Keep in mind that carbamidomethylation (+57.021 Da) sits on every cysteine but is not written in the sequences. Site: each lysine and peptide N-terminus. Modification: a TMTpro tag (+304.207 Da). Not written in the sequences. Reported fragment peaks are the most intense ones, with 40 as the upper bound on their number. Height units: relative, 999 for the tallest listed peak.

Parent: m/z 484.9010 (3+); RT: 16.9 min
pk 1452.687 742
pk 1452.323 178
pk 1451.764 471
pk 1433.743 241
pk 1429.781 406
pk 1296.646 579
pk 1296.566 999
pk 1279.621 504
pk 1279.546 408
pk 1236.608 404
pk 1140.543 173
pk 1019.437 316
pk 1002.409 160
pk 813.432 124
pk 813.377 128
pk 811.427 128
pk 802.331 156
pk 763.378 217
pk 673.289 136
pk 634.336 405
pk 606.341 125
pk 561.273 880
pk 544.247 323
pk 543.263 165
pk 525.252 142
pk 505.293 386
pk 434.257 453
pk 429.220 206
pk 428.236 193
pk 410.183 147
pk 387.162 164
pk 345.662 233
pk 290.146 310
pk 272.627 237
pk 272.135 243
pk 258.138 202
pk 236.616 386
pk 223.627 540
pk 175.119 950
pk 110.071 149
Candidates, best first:
- EAEEEN[Deamidated]RDR: firm
PTMs: deamidation on N6; Chemical formula: C51[13C]7H94N16[15N]2O25; Intensity explained: 58%; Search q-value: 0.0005; Source protein: Ribosome biogenesis protein BRX1 homolog (Brix1, Q9DCA5); Observed mass: 1451.681 Da; Order not fixed by the main ion series: none
Identified fragments:
175.119 → y1
223.627 → y3^2+
272.135 → y2-H2O
272.627 → y4-NH3^2+
290.146 → y2
345.662 → y5^2+
387.162 → int(N[Deamidated]RD)
410.183 → y6^2+
428.236 → y3-H2O
429.220 → y3-NH3
434.257 → b1
505.293 → b2
543.263 → y4-H2O
544.247 → y4-NH3
561.273 → y4
606.341 → a3
634.336 → b3
673.289 → y5-NH3
763.378 → b4
802.331 → y6-NH3
1002.409 → y8-NH3
1019.437 → y8
1452.687 → parent

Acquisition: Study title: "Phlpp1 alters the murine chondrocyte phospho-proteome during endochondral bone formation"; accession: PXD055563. Sample species: Mus musculus. Sample conditions: material: chondrocytes; extract: total protein (unenriched); fraction: 06. Peptides were produced with trypsin as the protease. Tandem mass spectra were obtained on Orbitrap Fusion Lumos.